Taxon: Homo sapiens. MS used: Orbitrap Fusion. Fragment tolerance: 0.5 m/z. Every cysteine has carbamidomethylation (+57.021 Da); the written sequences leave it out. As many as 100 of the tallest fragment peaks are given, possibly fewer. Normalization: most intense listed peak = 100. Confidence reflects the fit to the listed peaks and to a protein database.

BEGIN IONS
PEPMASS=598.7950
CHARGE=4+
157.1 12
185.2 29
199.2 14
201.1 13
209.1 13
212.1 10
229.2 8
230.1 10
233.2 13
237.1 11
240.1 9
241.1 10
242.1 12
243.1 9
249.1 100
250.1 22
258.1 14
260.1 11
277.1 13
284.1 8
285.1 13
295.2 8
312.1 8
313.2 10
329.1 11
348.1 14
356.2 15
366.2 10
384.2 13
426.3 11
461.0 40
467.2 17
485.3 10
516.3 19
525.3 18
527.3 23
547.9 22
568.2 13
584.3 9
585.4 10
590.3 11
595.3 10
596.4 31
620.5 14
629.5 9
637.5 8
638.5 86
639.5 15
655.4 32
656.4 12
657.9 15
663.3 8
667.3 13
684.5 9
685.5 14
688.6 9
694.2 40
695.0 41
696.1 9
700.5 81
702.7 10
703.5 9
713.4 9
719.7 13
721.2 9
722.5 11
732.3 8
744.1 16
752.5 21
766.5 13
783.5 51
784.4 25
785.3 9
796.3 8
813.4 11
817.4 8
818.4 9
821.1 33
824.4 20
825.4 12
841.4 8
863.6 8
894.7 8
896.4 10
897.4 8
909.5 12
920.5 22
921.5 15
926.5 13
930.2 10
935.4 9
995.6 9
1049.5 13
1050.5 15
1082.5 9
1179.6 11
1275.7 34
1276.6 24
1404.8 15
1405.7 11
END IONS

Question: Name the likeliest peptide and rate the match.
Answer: YLQEAFHVEPEEHQQTLQR(+10)
Posterior probability: 99%

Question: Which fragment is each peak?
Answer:
- 185.2: y1
- 313.2: y2
- 157.1: y2++
- 426.3: y3
- 527.3: y4
- 655.4: y5
- 783.5: y6
- 920.5: y7
- 461.0: y7++
- 1049.5: y8
- 525.3: y8++
- 1275.7: y10
- 638.5: y10++
- 1404.8: y11
- 821.1: y13++
- 894.7: y14++
- 930.2: y15++
- 277.1: b2
- 295.2: y2-H2O
- 766.5: y6-NH3
- 516.3: b4-H2O
- 796.3: b13-H2O++
- 249.1: a2
- 694.2: b17+++ or y11-H2O++
- 752.5: y12++ or b6
- 656.4: y5 M+1
- 784.4: y6 M+1
- 921.5: y7 M+1
- 1276.6: y10 M+1
- 1405.7: y11 M+1

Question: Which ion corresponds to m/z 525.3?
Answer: The ion y8++ accounts for m/z 525.3: the last 8 residues (EHQQTLQR), charge 2+.

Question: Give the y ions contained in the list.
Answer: y1, y2, y3, y4, y5, y6, y7, y8, y10, y11, y13, y14 and y15.

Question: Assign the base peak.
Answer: m/z: 249.1 | Ion: a2 | Description: the first 2 residues (YL), charge 1+, minus CO

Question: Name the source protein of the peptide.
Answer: Protein unc-13 homolog D (UNC13D, Q70J99), residues 84 to 102.